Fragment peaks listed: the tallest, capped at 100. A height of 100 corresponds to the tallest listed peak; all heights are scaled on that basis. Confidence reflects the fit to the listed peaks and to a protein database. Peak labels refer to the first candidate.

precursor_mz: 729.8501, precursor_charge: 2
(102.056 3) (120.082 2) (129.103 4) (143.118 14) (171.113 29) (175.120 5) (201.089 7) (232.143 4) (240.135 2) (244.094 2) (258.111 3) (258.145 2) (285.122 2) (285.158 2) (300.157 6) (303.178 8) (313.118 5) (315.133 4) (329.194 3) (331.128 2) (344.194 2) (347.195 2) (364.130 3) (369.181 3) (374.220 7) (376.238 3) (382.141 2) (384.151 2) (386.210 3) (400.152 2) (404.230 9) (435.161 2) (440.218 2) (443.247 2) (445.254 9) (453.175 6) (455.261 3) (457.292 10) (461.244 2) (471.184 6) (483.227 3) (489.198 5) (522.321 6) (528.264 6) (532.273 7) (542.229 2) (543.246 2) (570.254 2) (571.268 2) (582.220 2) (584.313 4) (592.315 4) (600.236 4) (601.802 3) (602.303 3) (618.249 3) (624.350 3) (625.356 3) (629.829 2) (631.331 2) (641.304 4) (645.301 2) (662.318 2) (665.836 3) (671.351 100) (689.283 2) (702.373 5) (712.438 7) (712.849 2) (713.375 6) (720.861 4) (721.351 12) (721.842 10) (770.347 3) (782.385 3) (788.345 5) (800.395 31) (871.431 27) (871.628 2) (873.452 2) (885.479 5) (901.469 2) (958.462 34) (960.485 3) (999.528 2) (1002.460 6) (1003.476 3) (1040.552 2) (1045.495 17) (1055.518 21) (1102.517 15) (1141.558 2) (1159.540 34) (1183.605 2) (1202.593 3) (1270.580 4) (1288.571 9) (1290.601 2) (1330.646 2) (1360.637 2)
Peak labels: 175.12 -> y1 +R; 232.14 -> y2 +G; 303.18 -> y3 +A; 374.22 -> y4 +A; 445.25 -> y5 +A; 671.35 -> y7 +PE; 800.40 -> y8 +E; 871.43 -> y9 +A; 958.46 -> y10 +S; 1045.50 -> y11 +S; 1102.52 -> y12 +G; 1159.54 -> y13 +G; 171.11 -> b2 +VA; 300.16 -> b3 +E; 788.35 -> b9; 782.39 -> y8-H2O; 543.25 -> y12-NH3 2+; 571.27 -> y13-H2O 2+; 1270.58 -> y14-H2O; 483.23 -> b6-H2O; 570.25 -> b7-H2O; 143.12 -> a2; 201.09 -> int. AE; 244.09 -> int. EGG; 258.11 -> int. AEG; 315.13 -> int. AEGG; 331.13 -> int. EGGS; 369.18 -> int. PEAA; 440.22 -> int. PEAAA; 102.06 -> E immonium
Suggested sequence: VAEGGSSAEPEAAAGR
Confidence: confident
Elemental formula: C58H95N19O25; Share of listed intensity explained: 59%; Source protein: histidine kinase (DVU_1418, Q72C66); Residues: 283-298; Species: Nitratidesulfovibrio vulgaris; Order not fixed by the main ion series: V1-A2, P10-E11

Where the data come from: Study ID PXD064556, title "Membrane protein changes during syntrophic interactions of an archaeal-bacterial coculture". Organisms in this study: Nitratidesulfovibrio vulgaris str. Hildenborough and Methanococcus maripaludis S2. Conditions of this sample: material: whole cells; medium: CCMA medium, anaerobic, 37 °C; time: stationary phase. Digestion protease: trypsin. Instrument: Orbitrap Exploris 480; fragmentation: HCD.